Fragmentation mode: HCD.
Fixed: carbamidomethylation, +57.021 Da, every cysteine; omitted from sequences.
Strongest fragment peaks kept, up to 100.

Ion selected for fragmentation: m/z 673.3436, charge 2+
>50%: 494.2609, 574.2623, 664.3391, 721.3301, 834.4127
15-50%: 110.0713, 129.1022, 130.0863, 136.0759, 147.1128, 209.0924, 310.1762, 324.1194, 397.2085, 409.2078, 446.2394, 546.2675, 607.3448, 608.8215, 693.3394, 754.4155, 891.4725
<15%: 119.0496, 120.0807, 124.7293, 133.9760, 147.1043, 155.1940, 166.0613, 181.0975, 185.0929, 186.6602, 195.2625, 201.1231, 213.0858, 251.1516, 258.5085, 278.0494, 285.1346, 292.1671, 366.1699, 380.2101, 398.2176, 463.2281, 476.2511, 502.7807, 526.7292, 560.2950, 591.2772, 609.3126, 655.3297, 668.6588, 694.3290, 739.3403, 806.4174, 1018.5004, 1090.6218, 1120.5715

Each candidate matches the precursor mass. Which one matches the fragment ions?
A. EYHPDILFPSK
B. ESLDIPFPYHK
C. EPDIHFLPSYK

EPDIHFLPSYK, option C.

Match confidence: confident
Ions assigned:
494.2609,y4
664.3391,precursor-H2O^2
834.4127,b7-H2O
574.2623,b5-H2O
721.3301,b6-H2O
754.4155,y6
136.0759,imm. Y
891.4725,y7
607.3448,y5
310.1762,y2
147.1128,y1
446.2394,y7^2
130.0863,y1-NH3
129.1022,y1-H2O
209.0924,b2-H2O
110.0713,imm. H
397.2085,y3
324.1194,b3-H2O
608.8215,y10^2
476.2511,y4-H2O
285.1346,HF internal
560.2950,y9^2
398.2176,IHF internal
739.3403,b6
292.1671,y2-H2O
1018.5004,b9-H2O
185.0929,PS internal
120.0807,imm. F
502.7807,y8^2
463.2281,PDIH internal
213.0858,PD internal
251.1516,IH internal